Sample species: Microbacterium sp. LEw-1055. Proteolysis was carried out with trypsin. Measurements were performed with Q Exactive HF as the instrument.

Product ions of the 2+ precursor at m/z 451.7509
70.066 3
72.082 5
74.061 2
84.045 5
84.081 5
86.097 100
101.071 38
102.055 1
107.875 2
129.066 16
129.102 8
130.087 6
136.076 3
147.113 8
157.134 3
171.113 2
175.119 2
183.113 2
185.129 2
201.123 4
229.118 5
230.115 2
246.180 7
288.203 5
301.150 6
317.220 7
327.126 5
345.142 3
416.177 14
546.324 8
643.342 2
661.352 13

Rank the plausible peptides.
#1 GALDTQAVK, very strong, 99%

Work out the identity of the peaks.
Imm-V = 72.082; Imm-T = 74.061; Imm-Q-NH3 = 84.045; Imm-K-NH3 = 84.081; Imm-L/I = 86.097; a2 = 101.071; b2 = 129.066; y1-H2O = 129.102; y1-NH3 = 130.087; y1 = 147.113; internal AL-CO = 157.134; internal AV = 171.113; internal AL = 185.129; internal LD-CO = 201.123; internal LD = 229.118; internal TQ = 230.115; y2 = 246.180; internal TQA = 301.150; y3 = 317.220; internal DTQ = 345.142; internal DTQA = 416.177; y5 = 546.324; y6-H2O = 643.342; y6 = 661.352

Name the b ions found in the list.
b2.

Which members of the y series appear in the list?
y1, y2, y3, y5 and y6.